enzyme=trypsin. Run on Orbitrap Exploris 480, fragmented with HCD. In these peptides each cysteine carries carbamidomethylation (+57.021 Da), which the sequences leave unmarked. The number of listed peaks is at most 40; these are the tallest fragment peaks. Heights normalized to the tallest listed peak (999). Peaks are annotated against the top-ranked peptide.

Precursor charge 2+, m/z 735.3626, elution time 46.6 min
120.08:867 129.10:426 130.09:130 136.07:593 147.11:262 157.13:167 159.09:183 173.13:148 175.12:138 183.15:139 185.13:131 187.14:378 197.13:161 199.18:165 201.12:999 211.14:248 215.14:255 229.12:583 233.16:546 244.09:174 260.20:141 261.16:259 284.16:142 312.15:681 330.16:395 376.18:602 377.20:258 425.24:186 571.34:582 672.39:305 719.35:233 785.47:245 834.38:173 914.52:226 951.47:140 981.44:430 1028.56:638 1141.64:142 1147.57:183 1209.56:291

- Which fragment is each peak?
  120.08 imm F, 129.10 y1-H2O, 130.09 y1-NH3, 147.11 y1, 233.16 a2, 244.09 int(GEG), 261.16 b2, 312.15 int(VTE-H2O), 330.16 int(VTE), 376.18 b3, 377.20 y3, 719.35 y7, 834.38 y8, 981.44 y9, 1209.56 y11

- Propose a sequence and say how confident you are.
  IFDIFDGEGVTEK (confidence 0.99)

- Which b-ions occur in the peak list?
  b2 and b3.

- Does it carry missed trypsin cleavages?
  Zero.